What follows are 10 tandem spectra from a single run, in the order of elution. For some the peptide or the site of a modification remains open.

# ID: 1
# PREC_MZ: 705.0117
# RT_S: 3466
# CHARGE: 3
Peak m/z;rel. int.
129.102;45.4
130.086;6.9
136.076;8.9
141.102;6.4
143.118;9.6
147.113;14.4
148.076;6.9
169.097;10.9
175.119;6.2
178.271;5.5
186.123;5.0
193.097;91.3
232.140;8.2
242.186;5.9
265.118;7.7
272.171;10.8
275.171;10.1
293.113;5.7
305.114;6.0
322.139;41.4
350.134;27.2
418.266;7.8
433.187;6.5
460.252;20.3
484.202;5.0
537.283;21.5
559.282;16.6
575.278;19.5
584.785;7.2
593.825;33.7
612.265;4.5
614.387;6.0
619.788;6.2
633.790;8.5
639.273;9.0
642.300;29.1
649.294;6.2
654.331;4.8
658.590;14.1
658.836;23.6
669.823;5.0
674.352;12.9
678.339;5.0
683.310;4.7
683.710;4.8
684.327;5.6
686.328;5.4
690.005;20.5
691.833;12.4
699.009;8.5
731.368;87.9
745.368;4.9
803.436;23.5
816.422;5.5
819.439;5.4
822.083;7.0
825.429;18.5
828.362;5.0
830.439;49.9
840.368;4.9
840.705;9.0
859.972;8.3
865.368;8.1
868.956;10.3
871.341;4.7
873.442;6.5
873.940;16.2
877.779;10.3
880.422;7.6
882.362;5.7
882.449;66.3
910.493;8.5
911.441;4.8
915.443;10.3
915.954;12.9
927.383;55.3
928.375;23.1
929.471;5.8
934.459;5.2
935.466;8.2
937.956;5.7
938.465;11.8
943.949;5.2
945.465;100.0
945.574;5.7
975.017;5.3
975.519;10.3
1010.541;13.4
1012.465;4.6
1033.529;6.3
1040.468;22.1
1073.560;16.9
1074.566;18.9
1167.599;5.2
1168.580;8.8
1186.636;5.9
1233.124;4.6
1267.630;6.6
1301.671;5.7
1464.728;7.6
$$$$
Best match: YE(cam)NGKYDIKDVGVDNAGAK
ID confidence: 0.40
Other candidates: (cam)-YENGKYDIKDVGVDNAGAK (confidence 0.30)
Neutral mass: 2112.013 Da
Peak labels (best match): 129.102 (y1-18); 130.086 (y1-17); 136.076 (imm(Y)); 147.113 (y1); 186.123 (int GK); 242.186 (int IK); 275.171 (y3); 322.139 (a2); 350.134 (b2); 460.252 (y5); 537.283 (y11^2); 575.278 (y6); 584.785 (b9^2); 593.825 (y12^2); 633.790 (b10-17^2); 642.300 (b10^2); 649.294 (b5); 674.352 (y7); 691.833 (b11^2); 699.009 (precursor-18^3); 731.368 (y8); 816.422 (y16-18^2); 825.429 (y16^2); 830.439 (y9); 873.442 (y17-18^2); 873.940 (y17-17^2); 882.449 (y17^2); 927.383 (b7); 945.465 (y10); 1040.468 (b8); 1073.560 (y11); 1074.566 (y11 iso1); 1186.636 (y12); 1301.671 (y13); 1464.728 (y14)

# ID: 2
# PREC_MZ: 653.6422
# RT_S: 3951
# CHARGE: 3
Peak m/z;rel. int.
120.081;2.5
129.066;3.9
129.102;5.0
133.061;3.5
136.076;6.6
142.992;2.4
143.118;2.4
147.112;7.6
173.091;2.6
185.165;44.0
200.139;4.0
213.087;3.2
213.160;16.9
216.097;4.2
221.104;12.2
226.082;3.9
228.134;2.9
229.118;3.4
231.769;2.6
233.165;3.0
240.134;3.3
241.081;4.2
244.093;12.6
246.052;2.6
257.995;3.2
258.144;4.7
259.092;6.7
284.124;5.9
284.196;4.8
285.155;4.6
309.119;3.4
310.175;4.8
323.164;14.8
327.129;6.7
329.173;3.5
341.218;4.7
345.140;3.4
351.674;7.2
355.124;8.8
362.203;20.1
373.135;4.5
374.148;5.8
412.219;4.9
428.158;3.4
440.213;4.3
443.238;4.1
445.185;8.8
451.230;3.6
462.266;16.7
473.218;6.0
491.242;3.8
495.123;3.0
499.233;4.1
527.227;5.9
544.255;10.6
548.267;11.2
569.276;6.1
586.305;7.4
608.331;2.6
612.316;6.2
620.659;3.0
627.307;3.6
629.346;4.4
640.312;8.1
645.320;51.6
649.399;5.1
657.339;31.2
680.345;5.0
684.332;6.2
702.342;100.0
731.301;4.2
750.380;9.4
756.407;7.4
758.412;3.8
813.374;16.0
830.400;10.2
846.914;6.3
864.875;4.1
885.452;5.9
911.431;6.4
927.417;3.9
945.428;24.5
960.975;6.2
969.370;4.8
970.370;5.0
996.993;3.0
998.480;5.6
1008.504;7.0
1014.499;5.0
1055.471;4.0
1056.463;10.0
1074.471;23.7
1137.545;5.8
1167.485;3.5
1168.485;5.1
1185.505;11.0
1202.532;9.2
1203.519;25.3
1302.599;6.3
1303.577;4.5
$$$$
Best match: VIAGMNAVEEN(deam)QGPGESQK
ID confidence: 0.99
PTMs: deamidation on N11; Calculated mass: 1957.9051 Da; Explained intensity: 69%; Neutral mass: 1957.905 Da
Peak labels: 129.066 (int AG); 129.102 (y1-18); 147.112 (y1); 173.091 (y3-17^2); 185.165 (a2); 213.160 (b2); 216.097 (int SQ); 229.118 (int VE); 241.081 (int EE-18); 244.093 (int N(deam)Q); 258.144 (y2-17); 259.092 (int EE); 284.124 (int PGE); 284.196 (b3); 285.155 (int NAV); 323.164 (y6^2); 327.129 (int ESQ-18); 341.218 (b4); 345.140 (int ESQ); 351.674 (y7^2); 355.124 (int EN(deam)Q-18); 362.203 (y3); 373.135 (int EN(deam)Q); 374.148 (int AGMN); 473.218 (y9^2); 491.242 (y4); 548.267 (y5); 569.276 (b6-17); 586.305 (b6); 627.307 (y6-18); 629.346 (a7); 640.312 (b7-17); 645.320 (y6); 657.339 (b7); 684.332 (y7-18); 702.342 (y7); 756.407 (b8); 813.374 (y8-17); 830.400 (y8); 864.875 (y17-18^2); 885.452 (b9); 927.417 (y9-18); 945.428 (y9); 1014.499 (b10); 1056.463 (y10-18); 1074.471 (y10); 1185.505 (y11-18); 1203.519 (y11)

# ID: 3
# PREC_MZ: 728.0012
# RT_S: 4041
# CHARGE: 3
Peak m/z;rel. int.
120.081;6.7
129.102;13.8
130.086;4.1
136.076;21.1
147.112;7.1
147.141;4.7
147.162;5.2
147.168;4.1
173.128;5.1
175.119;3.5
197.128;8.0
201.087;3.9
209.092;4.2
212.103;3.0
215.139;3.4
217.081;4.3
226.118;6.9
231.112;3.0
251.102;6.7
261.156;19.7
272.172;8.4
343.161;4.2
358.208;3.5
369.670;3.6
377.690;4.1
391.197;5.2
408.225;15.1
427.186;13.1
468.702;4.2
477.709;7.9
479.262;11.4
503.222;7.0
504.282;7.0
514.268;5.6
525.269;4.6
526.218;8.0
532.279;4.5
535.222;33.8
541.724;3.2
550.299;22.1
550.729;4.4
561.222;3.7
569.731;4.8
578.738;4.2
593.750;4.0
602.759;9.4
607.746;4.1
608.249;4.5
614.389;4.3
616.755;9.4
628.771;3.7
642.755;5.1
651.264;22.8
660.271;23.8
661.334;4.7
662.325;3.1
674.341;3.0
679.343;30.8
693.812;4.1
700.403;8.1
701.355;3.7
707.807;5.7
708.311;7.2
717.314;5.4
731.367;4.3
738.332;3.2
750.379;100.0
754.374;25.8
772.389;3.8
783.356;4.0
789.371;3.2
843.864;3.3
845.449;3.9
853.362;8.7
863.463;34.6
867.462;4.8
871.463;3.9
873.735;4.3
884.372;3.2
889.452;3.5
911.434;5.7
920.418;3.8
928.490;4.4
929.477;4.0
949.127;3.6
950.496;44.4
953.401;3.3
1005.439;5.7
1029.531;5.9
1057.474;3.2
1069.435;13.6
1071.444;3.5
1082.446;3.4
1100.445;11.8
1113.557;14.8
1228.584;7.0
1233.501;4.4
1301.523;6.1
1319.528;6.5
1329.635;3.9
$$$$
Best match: (+26)-NKHM(ox)NADTDYSIAEAAFNK
ID confidence: 0.75
Neutral mass: 2180.982 Da
Peak labels: 120.081 (imm(F)); 129.102 (y1-18); 130.086 (y1-17); 136.076 (imm(Y)); 147.112 (y1); 201.087 (int AE); 217.081 (int DT); 251.102 (int YS); 261.156 (y2); 343.161 (int AEAA); 369.670 (b6^2); 391.197 (y3-17); 408.225 (y3); 427.186 (b7^2); 468.702 (b8-18^2); 477.709 (b8^2); 479.262 (y4); 526.218 (b9-18^2); 535.222 (b9^2); 550.299 (y5); 607.746 (b10-18^2); 608.249 (b10-18^2 iso1); 616.755 (b10^2); 651.264 (b11-18^2); 660.271 (b11^2); 661.334 (y6-18); 674.341 (b6-64); 679.343 (y6); 707.807 (b12-18^2); 708.311 (b12-18^2 iso1); 738.332 (b6); 750.379 (y7); 843.864 (b15-17^2); 845.449 (y8-18); 853.362 (b7); 863.463 (y8); 950.496 (y9); 1005.439 (b9-64); 1069.435 (b9); 1113.557 (y10); 1228.584 (y11); 1301.523 (b11-18); 1319.528 (b11); 1329.635 (y12)

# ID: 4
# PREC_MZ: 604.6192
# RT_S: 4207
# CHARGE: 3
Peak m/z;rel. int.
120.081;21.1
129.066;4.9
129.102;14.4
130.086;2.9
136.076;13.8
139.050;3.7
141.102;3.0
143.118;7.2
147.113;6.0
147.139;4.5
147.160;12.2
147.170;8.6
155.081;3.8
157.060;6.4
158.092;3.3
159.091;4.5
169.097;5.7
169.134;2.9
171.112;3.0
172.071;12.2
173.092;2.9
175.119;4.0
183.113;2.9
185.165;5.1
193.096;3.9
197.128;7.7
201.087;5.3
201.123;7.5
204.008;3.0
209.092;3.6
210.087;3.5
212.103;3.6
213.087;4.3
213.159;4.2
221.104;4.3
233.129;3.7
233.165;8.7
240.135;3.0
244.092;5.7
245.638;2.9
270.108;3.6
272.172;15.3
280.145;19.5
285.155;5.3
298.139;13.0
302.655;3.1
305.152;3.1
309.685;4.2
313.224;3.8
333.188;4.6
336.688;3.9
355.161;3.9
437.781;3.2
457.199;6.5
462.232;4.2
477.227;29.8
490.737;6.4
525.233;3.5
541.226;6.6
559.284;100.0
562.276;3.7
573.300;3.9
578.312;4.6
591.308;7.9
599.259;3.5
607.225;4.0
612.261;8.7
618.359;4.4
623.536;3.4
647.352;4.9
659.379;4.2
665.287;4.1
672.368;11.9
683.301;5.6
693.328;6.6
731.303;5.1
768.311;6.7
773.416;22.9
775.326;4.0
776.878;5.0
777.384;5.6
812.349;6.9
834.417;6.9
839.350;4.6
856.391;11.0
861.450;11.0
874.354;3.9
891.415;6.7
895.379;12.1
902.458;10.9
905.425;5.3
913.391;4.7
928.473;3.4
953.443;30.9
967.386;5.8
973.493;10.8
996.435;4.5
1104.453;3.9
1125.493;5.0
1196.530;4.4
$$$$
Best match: (ac)-GGAPAEGEGAAETLPEASR
ID confidence: 0.85
PTMs: acetylation on the N-terminus; Calculated mass: 1810.8333 Da; Explained intensity: 34%; Neutral mass: 1810.836 Da
Peak labels: 129.066 (a2); 139.050 (b2-18); 157.060 (b2); 158.092 (y1-17); 175.119 (y1); 210.087 (b3-18); 240.135 (int APA); 244.092 (int GEG); 280.145 (y5^2); 298.139 (int PAE); 333.188 (y3); 336.688 (y6^2); 355.161 (int PAEG); 462.232 (y4); 525.233 (b6); 541.226 (int PAEGEG); 559.284 (y5); 672.368 (y6); 768.311 (b9); 773.416 (y7); 839.350 (b10); 902.458 (y8); 973.493 (y9)

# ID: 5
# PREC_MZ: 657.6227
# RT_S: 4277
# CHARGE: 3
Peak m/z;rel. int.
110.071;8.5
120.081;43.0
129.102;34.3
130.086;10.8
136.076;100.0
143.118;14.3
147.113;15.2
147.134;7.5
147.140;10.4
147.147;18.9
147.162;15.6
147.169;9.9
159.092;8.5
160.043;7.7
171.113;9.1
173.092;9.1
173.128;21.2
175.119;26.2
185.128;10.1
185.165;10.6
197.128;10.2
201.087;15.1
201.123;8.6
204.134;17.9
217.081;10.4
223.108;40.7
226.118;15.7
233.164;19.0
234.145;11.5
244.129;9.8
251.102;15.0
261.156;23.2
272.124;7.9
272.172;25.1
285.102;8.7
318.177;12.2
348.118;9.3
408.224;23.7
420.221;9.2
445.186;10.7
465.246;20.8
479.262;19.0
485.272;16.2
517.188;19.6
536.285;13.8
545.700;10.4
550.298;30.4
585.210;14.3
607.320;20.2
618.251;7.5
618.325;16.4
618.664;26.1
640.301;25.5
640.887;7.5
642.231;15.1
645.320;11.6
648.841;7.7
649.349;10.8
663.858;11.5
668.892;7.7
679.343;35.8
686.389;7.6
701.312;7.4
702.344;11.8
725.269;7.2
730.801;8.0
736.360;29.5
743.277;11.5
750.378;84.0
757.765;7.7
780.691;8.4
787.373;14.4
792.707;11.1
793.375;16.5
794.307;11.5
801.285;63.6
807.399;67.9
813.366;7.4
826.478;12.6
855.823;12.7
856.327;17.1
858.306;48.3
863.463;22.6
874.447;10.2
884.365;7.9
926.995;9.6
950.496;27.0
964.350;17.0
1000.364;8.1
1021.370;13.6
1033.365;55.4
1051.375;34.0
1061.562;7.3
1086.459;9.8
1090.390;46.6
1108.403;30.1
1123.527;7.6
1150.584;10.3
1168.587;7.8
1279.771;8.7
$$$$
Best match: HM(ox)NAD(cam)TDYSIAEAAFNK
ID confidence: 0.60
Other candidates: (cam)-HM(ox)NADTDYSIAEAAFNK (confidence 0.05)
Neutral mass: 1969.846 Da
Peak labels (best match): 110.071 (imm(H)); 120.081 (imm(F)); 129.102 (y1-18); 130.086 (y1-17); 136.076 (imm(Y)); 147.113 (y1); 244.129 (y2-17); 261.156 (y2); 272.124 (int AEA); 285.102 (b2); 408.224 (y3); 479.262 (y4); 545.700 (b9-18^2); 550.298 (y5); 642.231 (b5); 679.343 (y6); 725.269 (b6-18); 743.277 (b6); 750.378 (y7); 794.307 (b7-64); 858.306 (b7); 863.463 (y8); 950.496 (y9); 1021.370 (b8); 1090.390 (b9-18); 1108.403 (b9)

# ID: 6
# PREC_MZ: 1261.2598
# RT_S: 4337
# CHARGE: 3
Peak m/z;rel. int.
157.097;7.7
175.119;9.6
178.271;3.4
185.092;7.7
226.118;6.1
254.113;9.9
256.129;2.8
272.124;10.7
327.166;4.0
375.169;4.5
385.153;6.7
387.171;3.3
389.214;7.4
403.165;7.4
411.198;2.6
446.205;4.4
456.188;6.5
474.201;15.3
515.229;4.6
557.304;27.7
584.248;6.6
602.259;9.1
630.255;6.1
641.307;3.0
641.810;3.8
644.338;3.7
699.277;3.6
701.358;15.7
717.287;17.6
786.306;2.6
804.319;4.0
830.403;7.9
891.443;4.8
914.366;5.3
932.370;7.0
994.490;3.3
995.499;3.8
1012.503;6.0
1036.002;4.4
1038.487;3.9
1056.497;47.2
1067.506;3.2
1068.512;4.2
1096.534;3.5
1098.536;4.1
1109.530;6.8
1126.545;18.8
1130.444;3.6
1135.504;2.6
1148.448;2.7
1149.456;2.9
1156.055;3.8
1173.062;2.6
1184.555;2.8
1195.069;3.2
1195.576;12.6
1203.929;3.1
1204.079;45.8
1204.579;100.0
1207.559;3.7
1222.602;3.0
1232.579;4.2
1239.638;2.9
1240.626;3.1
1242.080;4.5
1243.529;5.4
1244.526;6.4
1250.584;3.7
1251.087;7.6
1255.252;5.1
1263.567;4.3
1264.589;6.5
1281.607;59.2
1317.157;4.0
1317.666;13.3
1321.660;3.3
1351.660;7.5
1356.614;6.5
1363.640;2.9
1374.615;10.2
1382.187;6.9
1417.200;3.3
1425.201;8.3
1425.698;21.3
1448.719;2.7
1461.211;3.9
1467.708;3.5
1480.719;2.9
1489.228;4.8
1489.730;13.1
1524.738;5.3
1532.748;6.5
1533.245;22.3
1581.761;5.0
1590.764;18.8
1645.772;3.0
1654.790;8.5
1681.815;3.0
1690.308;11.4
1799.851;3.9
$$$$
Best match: SPSMAQDSGASELLPN(deam)GDLEKRSEPQPEEGSPAGGQK
ID confidence: 0.98
PTMs: deamidation on N16; Calculated mass: 3780.7385 Da; Explained intensity: 78%; Neutral mass: 3780.758 Da
Peak labels: 157.097 (a2); 185.092 (b2); 226.118 (int PQ); 254.113 (b3-18); 256.129 (int SPA); 272.124 (b3); 375.169 (a4); 385.153 (b4-18); 387.171 (int PSMA); 389.214 (y4); 403.165 (b4); 411.198 (int PAGGQ); 446.205 (a5); 456.188 (b5-18); 474.201 (b5); 515.229 (int PSMAQ); 557.304 (y6); 584.248 (b6-18); 602.259 (b6); 630.255 (int PSMAQD); 641.307 (y13^2); 641.810 (y13^2 iso1); 644.338 (y7); 699.277 (b7-18); 701.358 (y8); 717.287 (b7); 786.306 (b8-18); 804.319 (b8); 830.403 (y9); 891.443 (y17^2); 914.366 (b10-18); 932.370 (b10); 1012.503 (y19^2); 1038.487 (y11-18); 1056.497 (y11); 1098.536 (y21^2); 1130.444 (b12-18); 1148.448 (b12); 1149.456 (b12 iso1); 1156.055 (y22^2); 1184.555 (y12); 1195.576 (y23-18^2); 1204.579 (y23^2); 1242.080 (b24-18^2); 1243.529 (b13-18); 1244.526 (b13-17); 1251.087 (b24^2); 1255.252 (precursor-18^3); 1264.589 (y13-17); 1281.607 (y13); 1317.666 (y25^2); 1356.614 (b14-18); 1363.640 (b26^2); 1374.615 (b14); 1382.187 (y26^2); 1417.200 (y27-17^2); 1425.698 (y27^2); 1461.211 (y28^2); 1480.719 (y29-18^2); 1489.730 (y29^2); 1524.738 (y30-17^2); 1533.245 (y30^2); 1581.761 (y31-18^2); 1590.764 (y31^2); 1645.772 (y32-18^2); 1654.790 (y32^2); 1690.308 (y33^2)

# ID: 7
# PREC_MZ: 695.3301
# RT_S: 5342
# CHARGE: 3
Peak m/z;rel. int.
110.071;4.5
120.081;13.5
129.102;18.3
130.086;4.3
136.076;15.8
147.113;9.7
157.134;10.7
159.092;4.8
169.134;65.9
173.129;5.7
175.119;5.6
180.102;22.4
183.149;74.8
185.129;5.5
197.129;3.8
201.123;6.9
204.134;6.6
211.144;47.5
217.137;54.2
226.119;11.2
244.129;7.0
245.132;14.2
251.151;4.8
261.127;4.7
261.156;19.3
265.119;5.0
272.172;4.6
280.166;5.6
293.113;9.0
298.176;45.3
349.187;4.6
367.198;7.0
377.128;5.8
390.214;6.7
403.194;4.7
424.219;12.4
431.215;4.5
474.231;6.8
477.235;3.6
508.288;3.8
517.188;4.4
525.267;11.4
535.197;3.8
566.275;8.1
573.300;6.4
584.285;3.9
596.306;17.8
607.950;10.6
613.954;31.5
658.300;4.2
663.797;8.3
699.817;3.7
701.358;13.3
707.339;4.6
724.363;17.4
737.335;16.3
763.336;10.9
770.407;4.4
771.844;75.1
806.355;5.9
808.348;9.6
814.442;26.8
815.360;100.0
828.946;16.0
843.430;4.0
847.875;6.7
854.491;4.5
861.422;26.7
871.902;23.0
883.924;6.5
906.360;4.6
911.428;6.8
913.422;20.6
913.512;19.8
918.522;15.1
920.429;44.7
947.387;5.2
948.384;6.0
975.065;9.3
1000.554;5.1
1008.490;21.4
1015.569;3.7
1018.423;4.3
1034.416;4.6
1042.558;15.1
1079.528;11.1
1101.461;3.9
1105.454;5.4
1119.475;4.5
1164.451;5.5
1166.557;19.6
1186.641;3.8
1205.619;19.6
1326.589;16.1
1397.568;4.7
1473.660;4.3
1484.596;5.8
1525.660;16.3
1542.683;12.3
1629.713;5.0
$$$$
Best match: LMPLSS(-h2o)FC(cam)SAFHQATYNK
ID confidence: 0.90
PTMs: dehydration on S6 and carbamidomethylation on C8; Calculated mass: 2082.9656 Da; Explained intensity: 64%; Neutral mass: 2082.968 Da
Peak labels: 110.071 (imm(H)); 120.081 (imm(F)); 129.102 (y1-18); 130.086 (y1-17); 136.076 (imm(Y)); 147.113 (y1); 173.129 (int LS-28); 183.149 (int PL-28); 201.123 (int LS); 211.144 (int PL); 217.137 (a2); 244.129 (y2-17); 245.132 (b2); 261.156 (y2); 265.119 (int TY); 280.166 (int PLS-18); 298.176 (int PLS); 367.198 (int PLSS(-h2o)); 377.128 (int S(-h2o)FC(cam)); 424.219 (y3); 431.215 (y7^2); 525.267 (y4); 596.306 (y5); 613.954 (y16^3); 663.797 (y11^2); 707.339 (y6-17); 724.363 (y6); 737.335 (y12^2); 763.336 (y13-17^2); 771.844 (y13^2); 806.355 (y14-18^2); 815.360 (y14^2); 861.422 (y7); 871.902 (y15^2); 911.428 (y16-18^2); 920.429 (y16^2); 1008.490 (y8); 1079.528 (y9); 1166.557 (y10); 1326.589 (y11); 1473.660 (y12); 1525.660 (y13-17); 1542.683 (y13); 1629.713 (y14)

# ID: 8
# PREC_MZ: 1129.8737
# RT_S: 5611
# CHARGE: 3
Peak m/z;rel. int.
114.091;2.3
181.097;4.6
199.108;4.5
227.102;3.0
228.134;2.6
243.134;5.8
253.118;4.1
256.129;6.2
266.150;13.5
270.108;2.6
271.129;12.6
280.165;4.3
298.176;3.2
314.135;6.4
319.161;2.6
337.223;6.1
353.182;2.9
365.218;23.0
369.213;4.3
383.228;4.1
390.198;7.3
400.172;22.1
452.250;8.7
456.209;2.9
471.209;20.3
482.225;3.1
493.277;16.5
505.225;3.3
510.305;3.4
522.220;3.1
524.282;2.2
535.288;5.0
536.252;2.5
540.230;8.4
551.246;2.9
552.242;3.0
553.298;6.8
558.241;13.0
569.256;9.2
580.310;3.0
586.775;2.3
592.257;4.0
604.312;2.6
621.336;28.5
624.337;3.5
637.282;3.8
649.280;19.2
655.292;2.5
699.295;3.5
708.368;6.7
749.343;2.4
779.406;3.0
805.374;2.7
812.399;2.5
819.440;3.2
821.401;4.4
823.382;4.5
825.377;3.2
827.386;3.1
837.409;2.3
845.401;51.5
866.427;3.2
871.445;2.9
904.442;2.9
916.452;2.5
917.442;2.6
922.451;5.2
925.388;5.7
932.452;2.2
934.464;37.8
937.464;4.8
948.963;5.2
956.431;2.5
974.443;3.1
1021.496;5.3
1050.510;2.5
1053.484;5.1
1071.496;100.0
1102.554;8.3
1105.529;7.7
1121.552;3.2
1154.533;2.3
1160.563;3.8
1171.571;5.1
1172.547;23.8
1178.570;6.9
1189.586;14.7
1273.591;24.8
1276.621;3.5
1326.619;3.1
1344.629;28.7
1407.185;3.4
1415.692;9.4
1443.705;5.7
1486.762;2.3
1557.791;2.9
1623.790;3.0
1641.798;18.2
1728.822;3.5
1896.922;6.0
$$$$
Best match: (ac)-VEEASPPAVQQPTDPASPTVATTPEPVGSDAGDK
ID confidence: 0.70
Neutral mass: 3386.599 Da
Peak labels: 114.091 (a1); 181.097 (int PT-18); 199.108 (int PT); 227.102 (int PE); 228.134 (int VQ); 243.134 (a2); 253.118 (y5^2); 256.129 (int ASP); 266.150 (int PPA); 271.129 (b2); 280.165 (int PTV-18); 298.176 (int PTV); 314.135 (int PTD); 319.161 (y3); 353.182 (int ASPP); 365.218 (int PPAV); 369.213 (int PTVA); 390.198 (y4); 400.172 (b3); 456.209 (int PVGSD); 471.209 (b4); 482.225 (int PTDPA); 493.277 (int PPAVQ); 505.225 (y5); 524.282 (int PAVQQ); 536.252 (y11^2); 540.230 (b5-18); 553.298 (int PASPTV); 558.241 (b5); 569.256 (int PTDPAS); 586.775 (y12^2); 592.257 (y6); 621.336 (int PPAVQQ); 637.282 (b6-18); 649.280 (y7); 655.292 (b6); 805.374 (b8-18); 812.399 (y17-18^2); 821.401 (y17^2); 823.382 (b8); 827.386 (y9-18); 845.401 (y9); 904.442 (b9-18); 922.451 (b9); 948.963 (y20^2); 956.431 (y10-18); 974.443 (y10); 1050.510 (b10); 1053.484 (y11-18); 1071.496 (y11); 1105.529 (y23^2); 1154.533 (y12-18); 1160.563 (b11-18); 1172.547 (y12); 1178.570 (b11); 1273.591 (y13); 1326.619 (y14-18); 1344.629 (y14); 1407.185 (y29-17^2); 1415.692 (y29^2); 1443.705 (y15); 1641.798 (y17); 1728.822 (y18); 1896.922 (y20)

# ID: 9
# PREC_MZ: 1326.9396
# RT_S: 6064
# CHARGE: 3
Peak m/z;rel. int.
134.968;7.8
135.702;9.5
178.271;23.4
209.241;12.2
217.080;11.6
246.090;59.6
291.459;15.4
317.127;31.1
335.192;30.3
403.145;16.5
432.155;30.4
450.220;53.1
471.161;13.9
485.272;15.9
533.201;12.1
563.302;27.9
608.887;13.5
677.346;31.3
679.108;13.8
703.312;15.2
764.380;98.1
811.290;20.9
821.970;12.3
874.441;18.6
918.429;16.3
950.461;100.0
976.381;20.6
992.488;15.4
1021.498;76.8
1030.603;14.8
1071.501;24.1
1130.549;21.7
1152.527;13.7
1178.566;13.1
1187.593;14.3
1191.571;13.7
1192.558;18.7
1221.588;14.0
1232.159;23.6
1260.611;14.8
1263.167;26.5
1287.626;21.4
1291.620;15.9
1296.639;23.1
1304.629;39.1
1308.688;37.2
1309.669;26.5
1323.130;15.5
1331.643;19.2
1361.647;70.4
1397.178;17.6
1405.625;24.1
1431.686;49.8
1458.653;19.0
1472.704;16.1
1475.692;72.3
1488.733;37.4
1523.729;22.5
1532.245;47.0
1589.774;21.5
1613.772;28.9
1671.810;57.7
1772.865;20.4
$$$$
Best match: MNADTDYSIAEAAFNK(ac)GETAM(ox)TINGPWAWSNIDTSK
ID confidence: 0.90
PTMs: acetylation on K16 and oxidation on M21; Calculated mass: 3977.7724 Da; Explained intensity: 51%; Neutral mass: 3977.797 Da
Peak labels: 217.080 (int DT); 246.090 (b2); 317.127 (b3); 335.192 (y3); 403.145 (int ADTD); 432.155 (b4); 450.220 (y4); 533.201 (b5); 563.302 (y5); 677.346 (y6); 764.380 (y7); 811.290 (b7); 950.461 (y8); 1021.498 (y9); 1304.629 (y11); 1361.647 (y12); 1458.653 (y13-17); 1475.692 (y13); 1671.810 (y15-18); 1772.865 (y16-64)

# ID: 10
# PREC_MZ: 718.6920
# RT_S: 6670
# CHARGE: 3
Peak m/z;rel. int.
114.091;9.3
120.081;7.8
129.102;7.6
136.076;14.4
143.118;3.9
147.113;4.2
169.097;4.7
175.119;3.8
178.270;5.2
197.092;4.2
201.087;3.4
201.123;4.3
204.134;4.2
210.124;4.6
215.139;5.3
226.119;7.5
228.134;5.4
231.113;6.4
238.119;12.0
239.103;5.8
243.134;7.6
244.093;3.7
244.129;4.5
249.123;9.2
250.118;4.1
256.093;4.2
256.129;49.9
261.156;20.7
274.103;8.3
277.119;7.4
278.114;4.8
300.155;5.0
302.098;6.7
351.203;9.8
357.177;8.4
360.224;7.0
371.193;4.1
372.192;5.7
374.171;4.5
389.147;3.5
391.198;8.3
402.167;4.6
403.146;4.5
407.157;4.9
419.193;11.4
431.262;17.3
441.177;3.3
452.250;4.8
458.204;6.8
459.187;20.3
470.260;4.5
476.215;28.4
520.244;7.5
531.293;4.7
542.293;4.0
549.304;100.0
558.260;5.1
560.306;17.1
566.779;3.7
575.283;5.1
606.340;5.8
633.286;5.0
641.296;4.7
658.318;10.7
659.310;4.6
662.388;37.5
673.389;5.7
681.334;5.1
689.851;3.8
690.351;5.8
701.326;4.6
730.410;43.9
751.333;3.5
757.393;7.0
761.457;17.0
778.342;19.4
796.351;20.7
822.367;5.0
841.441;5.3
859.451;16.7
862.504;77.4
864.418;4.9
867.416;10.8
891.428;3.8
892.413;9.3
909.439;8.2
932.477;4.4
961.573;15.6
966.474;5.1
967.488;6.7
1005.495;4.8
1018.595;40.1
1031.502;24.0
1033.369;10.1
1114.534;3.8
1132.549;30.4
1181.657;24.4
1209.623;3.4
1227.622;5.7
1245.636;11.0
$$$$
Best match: EFLENYLLTD(cam)EGLEAVNK
ID confidence: 0.75
Neutral mass: 2153.054 Da
Peak labels: 120.081 (imm(F)); 129.102 (y1-18); 136.076 (imm(Y)); 147.113 (y1); 244.129 (y2-17); 249.123 (a2); 261.156 (y2); 277.119 (b2); 300.155 (int EGL); 357.177 (int LEN); 360.224 (y3); 371.193 (int GLEA); 372.192 (b3-18); 389.147 (int ENY-18); 391.198 (int NYL); 403.146 (int TD(cam)E); 407.157 (int ENY); 431.262 (y4); 520.244 (int LENY); 542.293 (y5-18); 558.260 (y10-17^2); 560.306 (y5); 566.779 (y10^2); 633.286 (b5); 673.389 (y6); 730.410 (y7); 778.342 (b6-18); 796.351 (b6); 841.441 (y8-18); 859.451 (y8); 891.428 (b7-18); 892.413 (b7-17); 909.439 (b7); 1005.495 (b8-17); 1031.502 (y9); 1114.534 (y10-18); 1132.549 (y10); 1227.622 (y11-18); 1245.636 (y11)

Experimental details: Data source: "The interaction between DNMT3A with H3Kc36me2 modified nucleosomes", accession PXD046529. Sample: Homo sapiens. Sample details: material: recombinant DNMT3A1 (1-427) in complex with H3Kc36me2 nucleosomes; treatment: EDC/sulfo-NHS cross-linking; extract: gel bands above DNMT3A1 1-427, tryptic digest. Digestion enzyme: trypsin. Acquired on Orbitrap Fusion Lumos.